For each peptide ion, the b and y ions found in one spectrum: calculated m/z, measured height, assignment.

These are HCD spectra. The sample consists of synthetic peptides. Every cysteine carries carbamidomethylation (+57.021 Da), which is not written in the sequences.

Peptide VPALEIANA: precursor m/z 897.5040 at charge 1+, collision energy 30
808.456 (5) b8
798.436 (5) y8
694.413 (21) b7
623.376 (44) b6
510.292 (100) b5
381.250 (26) b4
268.166 (35) b3
197.128 (17) b2

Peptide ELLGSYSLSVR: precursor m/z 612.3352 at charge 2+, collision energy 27
981.536 (52) y9
868.452 (100) y8
811.431 (26) y7
724.399 (32) y6
561.336 (31) y5
547.814 (1) y10^2+
500.271 (1) b5
491.272 (11) y9^2+
474.303 (8) y4
413.239 (1) b4
362.703 (1) y6^2+
361.219 (10) y3
356.218 (5) b3
274.187 (2) y2
243.134 (41) b2
175.119 (4) y1

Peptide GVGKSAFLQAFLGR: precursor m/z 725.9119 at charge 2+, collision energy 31
1294.727 (9) y12
1237.705 (2) y11
1109.610 (100) y10
1022.578 (40) y9
959.531 (2) b10
951.541 (43) y8
888.494 (2) b9
804.473 (37) y7
760.435 (4) b8
697.401 (4) y13^2+
691.389 (27) y6
647.867 (24) y12^2+
647.351 (7) b7
638.856 (3) b13^2+
619.356 (12) y11^2+
610.345 (2) b12^2+
563.330 (17) y5
500.283 (9) b6
492.293 (9) y4
429.246 (12) b5
345.224 (6) y3
342.214 (6) b4
232.140 (10) y2
214.119 (2) b3
175.119 (6) y1
157.097 (5) b2

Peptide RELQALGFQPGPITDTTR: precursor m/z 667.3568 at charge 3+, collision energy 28
1289.648 (1) y12
1197.637 (3) b11
1085.559 (2) y10
1043.563 (38) b9
957.500 (100) y9
915.505 (23) b8
860.447 (16) y8
803.426 (20) y7
768.436 (50) b7
711.415 (27) b6
706.373 (3) y6
599.322 (5) b11^2+
598.331 (18) b5
593.289 (14) y5
570.812 (1) b10^2+
543.283 (2) y10^2+
527.294 (6) b4
522.285 (2) b9^2+
492.241 (3) y4
479.254 (60) y9^2+
458.256 (5) b8^2+
430.727 (3) y8^2+
402.217 (17) y7^2+
399.235 (1) b3
384.722 (8) b7^2+
377.214 (5) y3
356.211 (4) b6^2+
299.669 (3) b5^2+
264.150 (1) b4^2+

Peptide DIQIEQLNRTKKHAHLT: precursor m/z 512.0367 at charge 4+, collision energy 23
788.439 (1) y13^2+
606.343 (100) y15^3+
563.657 (37) y14^3+
525.962 (12) y13^3+
357.177 (5) b3
229.118 (14) b2